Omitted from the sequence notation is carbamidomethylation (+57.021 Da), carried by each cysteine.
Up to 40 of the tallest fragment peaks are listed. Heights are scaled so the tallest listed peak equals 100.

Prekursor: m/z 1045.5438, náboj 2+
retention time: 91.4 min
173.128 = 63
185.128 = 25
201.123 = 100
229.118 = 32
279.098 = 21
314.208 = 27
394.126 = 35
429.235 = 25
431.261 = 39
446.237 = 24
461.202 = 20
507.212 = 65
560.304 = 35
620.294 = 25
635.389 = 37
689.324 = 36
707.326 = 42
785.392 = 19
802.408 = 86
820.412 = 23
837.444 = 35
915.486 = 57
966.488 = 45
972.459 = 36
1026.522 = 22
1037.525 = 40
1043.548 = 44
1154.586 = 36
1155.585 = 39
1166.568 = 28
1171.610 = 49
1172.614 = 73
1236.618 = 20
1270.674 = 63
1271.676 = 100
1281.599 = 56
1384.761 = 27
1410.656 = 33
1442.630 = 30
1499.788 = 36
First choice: SLLDYDIVQQINQEGVQK (prob. 99%)
Modified residues: none
Theoretical neutral mass: 2089.0691 Da
Error: +1.9 ppm
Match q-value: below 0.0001
Order taken from the database: S1-L2, Y5-D6, N12-Q13, G15-K18
Peaks accounted for: 173.128 (a(2)), 201.123 (b(2)), 229.118 (int LD), 279.098 (int DY), 314.208 (b(3)), 394.126 (int DYD), 429.235 (b(4)), 431.261 (y(4)), 507.212 (int LDYD), 560.304 (y(5)), 707.326 (b(6)), 802.408 (y(7)), 820.412 (b(7)), 915.486 (y(8)), 1026.522 (y(9)-NH3), 1043.548 (y(9)), 1154.586 (y(10)-NH3), 1155.585 (y(10)-NH3 M+1), 1171.610 (y(10)), 1270.674 (y(11))

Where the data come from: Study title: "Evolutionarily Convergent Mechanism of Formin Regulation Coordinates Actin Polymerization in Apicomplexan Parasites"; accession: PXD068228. Sampled organism(s): Toxoplasma gondii ME49. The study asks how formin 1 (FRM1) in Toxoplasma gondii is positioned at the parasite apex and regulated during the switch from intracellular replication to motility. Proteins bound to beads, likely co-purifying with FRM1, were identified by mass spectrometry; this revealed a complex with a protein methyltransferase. Sample details: strain: ME49; extract: in-gel tryptic digest. The sample was digested using trypsin. Analysis was carried out on Orbitrap Eclipse.